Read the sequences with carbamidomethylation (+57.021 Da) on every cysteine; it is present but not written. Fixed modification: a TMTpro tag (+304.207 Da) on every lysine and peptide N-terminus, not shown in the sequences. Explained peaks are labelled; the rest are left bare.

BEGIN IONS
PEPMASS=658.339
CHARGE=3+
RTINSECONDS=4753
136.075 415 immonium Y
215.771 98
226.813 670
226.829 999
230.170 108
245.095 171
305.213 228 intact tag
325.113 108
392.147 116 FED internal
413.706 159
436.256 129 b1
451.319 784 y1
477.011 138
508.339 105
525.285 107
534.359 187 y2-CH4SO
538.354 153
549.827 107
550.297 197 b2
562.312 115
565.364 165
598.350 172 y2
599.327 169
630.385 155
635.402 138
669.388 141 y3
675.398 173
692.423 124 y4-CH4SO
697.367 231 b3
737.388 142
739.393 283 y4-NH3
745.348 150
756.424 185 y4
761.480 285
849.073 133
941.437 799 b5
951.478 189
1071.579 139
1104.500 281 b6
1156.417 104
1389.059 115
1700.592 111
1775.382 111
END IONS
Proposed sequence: MNFEDYLSAM(+15.99)K
ID confidence: 0.99
PTMs: oxidation on M10; Theoretical neutral mass: 1971.9931 Da; Bond coverage: 9 of 10; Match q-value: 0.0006; Protein's organism: Bdellovibrio bacteriovorus; Neutral mass: 1971.995 Da

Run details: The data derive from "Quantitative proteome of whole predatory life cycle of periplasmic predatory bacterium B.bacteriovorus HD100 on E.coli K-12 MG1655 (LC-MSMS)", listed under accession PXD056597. organism=Bdellovibrio bacteriovorus HD100. Sample conditions: strain: HD100 and K-12 MG1655; material: cell pellet; genotype: wild type; medium: Ca/HEPES buffer. Protease: trypsin. Data acquired on Orbitrap Fusion Lumos.